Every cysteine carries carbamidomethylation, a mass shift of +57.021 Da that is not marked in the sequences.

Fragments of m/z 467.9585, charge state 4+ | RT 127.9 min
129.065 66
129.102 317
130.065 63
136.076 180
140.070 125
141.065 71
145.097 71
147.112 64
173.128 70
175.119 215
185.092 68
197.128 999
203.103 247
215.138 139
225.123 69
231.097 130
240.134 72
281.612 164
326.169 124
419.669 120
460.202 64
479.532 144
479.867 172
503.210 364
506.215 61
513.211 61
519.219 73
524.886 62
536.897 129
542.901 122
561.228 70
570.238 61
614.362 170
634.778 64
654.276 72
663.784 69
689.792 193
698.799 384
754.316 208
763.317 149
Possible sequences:
* ELTEEKETAFEFLSSA plus a calcium ion in place of two protons (+37.947 Da), site not determined, 0.40
* something unlisted, 0.60
Explained peaks: 215.138: a2+; 225.123: b2-H2O+; 326.169: b3-H2O+; 689.792: y12-H2O++; 698.799: y12++; 754.316: y13-H2O++; 763.317: y13++

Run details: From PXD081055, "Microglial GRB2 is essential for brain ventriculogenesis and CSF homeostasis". The specimen is from Mus musculus. Sample details: material: whole brain; genotype: wild type (Grb2 fl/fl control). Proteolysis was carried out with trypsin. Mass spectrometer: Q Exactive Plus. Fragmentation method: HCD.